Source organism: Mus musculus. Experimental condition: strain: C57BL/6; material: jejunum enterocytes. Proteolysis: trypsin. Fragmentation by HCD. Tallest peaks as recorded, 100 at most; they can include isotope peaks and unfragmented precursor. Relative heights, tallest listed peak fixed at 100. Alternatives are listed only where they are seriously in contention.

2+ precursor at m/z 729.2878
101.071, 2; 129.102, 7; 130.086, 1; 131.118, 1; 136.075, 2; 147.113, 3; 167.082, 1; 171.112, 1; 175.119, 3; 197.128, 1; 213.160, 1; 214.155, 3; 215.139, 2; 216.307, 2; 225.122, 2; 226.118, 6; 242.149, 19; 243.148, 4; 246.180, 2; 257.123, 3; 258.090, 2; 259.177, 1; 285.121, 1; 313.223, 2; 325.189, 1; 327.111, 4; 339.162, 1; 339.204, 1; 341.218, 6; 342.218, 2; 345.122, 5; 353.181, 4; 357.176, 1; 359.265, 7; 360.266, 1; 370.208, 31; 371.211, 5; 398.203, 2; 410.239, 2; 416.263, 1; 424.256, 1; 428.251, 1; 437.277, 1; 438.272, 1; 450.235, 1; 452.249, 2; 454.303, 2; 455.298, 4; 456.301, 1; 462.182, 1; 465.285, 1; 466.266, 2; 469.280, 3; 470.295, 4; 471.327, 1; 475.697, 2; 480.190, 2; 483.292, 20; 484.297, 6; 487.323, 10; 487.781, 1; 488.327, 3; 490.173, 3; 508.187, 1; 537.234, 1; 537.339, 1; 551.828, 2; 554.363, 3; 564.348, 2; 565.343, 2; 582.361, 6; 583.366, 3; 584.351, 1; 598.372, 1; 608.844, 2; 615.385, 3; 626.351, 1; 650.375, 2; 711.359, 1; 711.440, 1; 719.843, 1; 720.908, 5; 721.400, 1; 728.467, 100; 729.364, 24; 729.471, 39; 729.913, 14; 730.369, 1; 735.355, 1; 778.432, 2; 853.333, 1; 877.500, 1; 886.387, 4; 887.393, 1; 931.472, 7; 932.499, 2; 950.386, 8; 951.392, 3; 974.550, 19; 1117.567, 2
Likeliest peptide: C[Carbamidomethyl]PSYPGSGDGEM[Oxidation]GK
Conf.: 90%
Also possible: none found
PTMs: carbamidomethylation on C1 and oxidation on M12; Calculated mass: 1456.5599 Da; Error: +0.8 ppm; Explained intensity: 10%; Protein match: GDP-mannose 4,6 dehydratase (Gmds, Q8K0C9); Position in protein: 8-21; Species: Mus musculus; Neutral mass: 1456.561 Da; Order not shown by the fragments: C1-P2, G6-D9, G10-G13
Identified fragments: y(1) (147.113), y(5) (537.234), y(9) (853.333), y(10) (950.386), y(10) 2+ (475.697), b(2) (258.090), b(3) (345.122), b(4) (508.187), y(1)-H2O (129.102), y(1)-NH3 (130.086), y(10)-CH4SO (886.387), b(3)-H2O (327.111), b(4)-H2O (490.173), a(4) (480.190), immonium Y (136.075), y(10)-CH4SO M+1 (887.393), y(10) M+1 (951.392)
Probable co-eluting peptide: ELNKPVQGPLAHR, charge 2, m/z 729.91; its peaks: y(1) (175.119), b(3) (357.176), y(6) (650.375), y(7) (778.432), y(8) (877.500), y(9) (974.550)